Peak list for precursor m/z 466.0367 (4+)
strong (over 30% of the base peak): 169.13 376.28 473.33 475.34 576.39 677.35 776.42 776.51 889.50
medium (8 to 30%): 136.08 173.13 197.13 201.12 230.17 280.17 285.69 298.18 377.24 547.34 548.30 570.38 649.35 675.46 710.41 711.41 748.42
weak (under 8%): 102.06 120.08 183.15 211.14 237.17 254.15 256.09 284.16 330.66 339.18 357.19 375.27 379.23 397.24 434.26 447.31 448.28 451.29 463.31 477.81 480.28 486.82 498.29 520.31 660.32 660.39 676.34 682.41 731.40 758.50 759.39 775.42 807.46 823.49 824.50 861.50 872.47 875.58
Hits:
* [TMT6plex]-FGNEVIPVTVTVK[TMT6plex] | 99%
Precursor mass error: +2.7 ppm; Matched intensity: 77%; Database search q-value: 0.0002; Protein match: Acetyl-CoA acetyltransferase, mitochondrial (ACAT1, P24752); Position in protein: 231-243; Organism: Homo sapiens; Measured neutral mass: 1860.118 Da; Order not fixed by the main ion series: none
Peak assignments:
- y1, 376.28
- b4, 677.35
- b5, 776.42
- y3, 576.39
- y2, 475.34
- b6, 889.50
- y5, 776.51
- int. PV-CO, 169.13
- b3, 548.30
- int. PVT-H2O, 280.17
- int. PVT, 298.18
- int. PV, 197.13
- a4, 649.35
- cleaved tag, 230.17
- int. VT-CO, 173.13
- y4, 675.46
- a5, 748.42
- b1, 377.24
- int. VT, 201.12
- b2, 434.26
- b5-NH3, 759.39
- E immonium, 102.06
- y6, 875.58
- b6-NH3, 872.47
- int. PVTV, 397.24
- y5-H2O, 758.50
- int. IP, 211.14
- F immonium, 120.08
- y7²⁺, 486.82
- y7-H2O²⁺, 477.81
- a3, 520.31
- a6, 861.50
- int. PVTVT, 498.29
- b4-NH3, 660.32
- int. IP-CO, 183.15
Probable second peptide in the scan: [TMT6plex]-FAVYLPPK[TMT6plex], charge 3, m/z 464.96; its peaks: b2 448.28, y2 473.33, b3 547.34, y3 570.38, b4 710.41, b5 823.49

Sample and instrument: The biological material was derived from Homo sapiens. Sample conditions: material: sperm from semen; clinical group: normal. Digested with trypsin. Fragmentation: HCD; instrument: Orbitrap Fusion.